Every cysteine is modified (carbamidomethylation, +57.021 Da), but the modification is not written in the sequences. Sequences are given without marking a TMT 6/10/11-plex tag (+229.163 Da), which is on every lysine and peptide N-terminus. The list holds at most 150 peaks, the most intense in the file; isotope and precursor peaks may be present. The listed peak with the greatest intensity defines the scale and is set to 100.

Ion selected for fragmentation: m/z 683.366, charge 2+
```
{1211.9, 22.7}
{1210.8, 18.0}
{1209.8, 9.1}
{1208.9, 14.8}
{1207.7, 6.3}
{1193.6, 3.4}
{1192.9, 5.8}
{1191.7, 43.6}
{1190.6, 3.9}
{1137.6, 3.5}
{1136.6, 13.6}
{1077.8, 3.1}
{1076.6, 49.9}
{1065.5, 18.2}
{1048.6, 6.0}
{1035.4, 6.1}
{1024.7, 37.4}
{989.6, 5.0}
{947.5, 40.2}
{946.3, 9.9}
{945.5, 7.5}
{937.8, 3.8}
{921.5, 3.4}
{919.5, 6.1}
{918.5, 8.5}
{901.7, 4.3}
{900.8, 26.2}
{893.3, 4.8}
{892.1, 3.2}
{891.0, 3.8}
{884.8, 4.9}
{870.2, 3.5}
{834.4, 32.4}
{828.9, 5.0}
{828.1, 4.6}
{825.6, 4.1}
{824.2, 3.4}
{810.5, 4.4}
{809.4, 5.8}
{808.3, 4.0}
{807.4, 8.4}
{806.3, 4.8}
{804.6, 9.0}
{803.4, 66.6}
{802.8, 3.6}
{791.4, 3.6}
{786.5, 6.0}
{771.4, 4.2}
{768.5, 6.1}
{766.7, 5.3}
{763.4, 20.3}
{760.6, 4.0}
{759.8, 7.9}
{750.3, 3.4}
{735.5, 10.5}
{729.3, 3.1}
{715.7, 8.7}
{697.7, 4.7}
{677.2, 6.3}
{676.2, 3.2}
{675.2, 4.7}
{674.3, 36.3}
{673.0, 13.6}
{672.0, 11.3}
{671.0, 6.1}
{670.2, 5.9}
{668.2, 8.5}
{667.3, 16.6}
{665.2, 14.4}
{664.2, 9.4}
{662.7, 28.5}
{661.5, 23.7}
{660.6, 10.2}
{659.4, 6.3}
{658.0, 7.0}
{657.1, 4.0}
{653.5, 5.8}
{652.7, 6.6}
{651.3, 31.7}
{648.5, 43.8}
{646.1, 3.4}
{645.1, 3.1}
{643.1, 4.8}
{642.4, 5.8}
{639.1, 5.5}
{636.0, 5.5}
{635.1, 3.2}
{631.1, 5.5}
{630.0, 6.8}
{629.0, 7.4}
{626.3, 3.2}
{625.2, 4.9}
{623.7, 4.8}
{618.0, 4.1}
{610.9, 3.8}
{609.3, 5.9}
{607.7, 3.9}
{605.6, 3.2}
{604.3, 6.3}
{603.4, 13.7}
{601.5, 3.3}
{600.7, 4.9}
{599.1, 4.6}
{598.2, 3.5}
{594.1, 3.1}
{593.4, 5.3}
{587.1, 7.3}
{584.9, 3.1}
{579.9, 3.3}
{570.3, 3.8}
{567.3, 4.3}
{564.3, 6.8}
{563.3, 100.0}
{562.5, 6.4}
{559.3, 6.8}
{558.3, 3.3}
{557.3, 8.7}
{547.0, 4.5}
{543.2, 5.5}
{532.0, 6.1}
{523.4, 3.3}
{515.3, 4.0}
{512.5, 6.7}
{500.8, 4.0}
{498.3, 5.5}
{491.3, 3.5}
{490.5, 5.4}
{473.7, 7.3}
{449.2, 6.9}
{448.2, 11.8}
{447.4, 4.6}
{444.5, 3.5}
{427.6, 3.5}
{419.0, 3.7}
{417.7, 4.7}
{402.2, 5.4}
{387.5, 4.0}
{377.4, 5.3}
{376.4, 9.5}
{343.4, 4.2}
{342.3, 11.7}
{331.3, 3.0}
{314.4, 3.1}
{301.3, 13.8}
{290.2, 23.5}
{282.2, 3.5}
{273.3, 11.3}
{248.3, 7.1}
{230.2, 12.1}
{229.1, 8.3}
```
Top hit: AFDTVALEDR
Confidence: 99%
Modifications: only the fixed ones
Calculated mass: 1364.7139 Da
Share of listed intensity explained: 37%
Protein match: CHY zinc finger protein (PAPYR_2105, A0ABQ8UQS5)
Protein positions: 915-924
Protein's organism: Paratrimastix pyriformis
Observed mass: 1364.717 Da
Ions assigned:
563.3 b3
803.4 y7
1076.6 b8
1191.7 b9
947.5 b7
674.3 precursor-H2O^2
834.4 b6
290.2 y2
763.4 b5
1065.5 y9
301.3 b1
603.4 y5
448.2 b2
273.3 a1
804.6 y7 iso1
918.5 y8
564.3 b3 iso1
604.3 y5 iso1
919.5 y8 iso1
1192.9 b9 iso1
515.3 y4-NH3
1077.8 b8 iso1

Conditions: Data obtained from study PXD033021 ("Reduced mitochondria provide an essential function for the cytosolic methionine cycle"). organism=Paratrimastix pyriformis. Sample details: material: cells; tmt channels: differential centrifugation subcellular fractions (LOPIT). Protein cleavage by trypsin. MS2 spectra: CID, acquired on Orbitrap Fusion. Low-resolution MS/MS; allow 0.5 m/z on fragment masses.